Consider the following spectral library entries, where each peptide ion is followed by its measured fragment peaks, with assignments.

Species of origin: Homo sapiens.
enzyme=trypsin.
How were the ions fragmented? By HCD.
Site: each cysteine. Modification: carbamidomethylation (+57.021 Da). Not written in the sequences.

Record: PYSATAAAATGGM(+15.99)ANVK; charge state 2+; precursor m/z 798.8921
129.103	144	y1-H2O
136.076	151	imm. Y
147.113	154	y1
233.129	999	a2
261.124	591	b2
330.145	235	b3-H2O
348.156	567	b3
401.184	384	b4-H2O
402.196	142	?
419.194	245	b4
502.232	308	b5-H2O
520.242	201	b5
573.270	315	b6-H2O
591.278	266	b6
628.346	152	y7-CH4SO
644.306	191	b7-H2O
662.318	224	b7
692.342	322	y7
729.390	215	y8-CH4SO
733.358	175	b8
789.889	135	prec-H2O 2+
790.381	148	prec-NH3 2+
793.393	331	y8
827.372	153	?
848.439	153	?
864.425	518	y9
871.466	312	y10-CH4SO
919.468	159	?
935.462	636	y10
942.507	305	y11-CH4SO
956.423	134	?
990.509	130	?
1006.500	672	y11
1013.547	261	y12-CH4SO
1077.540	417	y12
1114.592	169	y13-CH4SO
1178.580	304	y13
1249.635	133	y14
1272.648	200	?
1336.659	302	y15
Conf.: almost certain, 99%

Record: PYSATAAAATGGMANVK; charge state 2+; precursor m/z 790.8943
129.103	116	y1-H2O
136.076	159	imm. Y
147.113	125	y1
233.129	999	a2
246.182	85	y2
251.104	80	int. YS
261.124	586	b2
313.152	82	?
330.146	241	b3-H2O
348.157	507	b3
360.225	140	y3
384.189	83	?
391.199	74	a4
401.183	304	b4-H2O
402.192	99	?
419.195	276	b4
431.263	169	y4
455.228	70	?
502.232	322	b5-H2O
520.243	177	b5
555.257	101	?
563.286	100	a6
573.269	294	b6-H2O
591.279	233	b6
619.325	142	y6
644.308	183	b7-H2O
662.317	211	b7
676.348	406	y7
715.342	94	b8-H2O
733.356	153	b8
777.396	540	y8
781.887	169	prec-H2O 2+
848.433	754	y9
919.470	816	y10
990.506	868	y11
1061.545	704	y12
1162.595	538	y13
1233.632	225	y14
1320.663	584	y15
1483.740	89	?
Conf.: almost certain, 99%